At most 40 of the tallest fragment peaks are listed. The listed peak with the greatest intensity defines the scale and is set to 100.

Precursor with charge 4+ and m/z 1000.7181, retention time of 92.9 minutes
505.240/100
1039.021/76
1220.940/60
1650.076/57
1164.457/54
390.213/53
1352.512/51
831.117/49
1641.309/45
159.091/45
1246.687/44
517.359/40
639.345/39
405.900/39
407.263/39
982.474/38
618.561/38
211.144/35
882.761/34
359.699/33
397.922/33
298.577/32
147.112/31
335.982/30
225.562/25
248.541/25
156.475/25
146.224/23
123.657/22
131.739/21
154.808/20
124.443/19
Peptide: TAAEQVDYLEQLVDKYPIITIEDGMDENDWDGWK, probability 60%
Observed mass: 3998.843 Da
Peak identities: 505.24 = y4 | 1039.02 = b18 2+ | 1164.46 = y9 | 390.21 = y3 | 1352.51 = y11 | 159.09 = W immonium | 982.47 = b17 2+ | 147.11 = y1

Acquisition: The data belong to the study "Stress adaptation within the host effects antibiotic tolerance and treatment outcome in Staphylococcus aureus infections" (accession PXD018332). Sample: Staphylococcus aureus. Recorded for this sample: extract: insoluble protein fraction, trypsin digest. Peptides were produced with trypsin as the protease. Instrument: Q Exactive.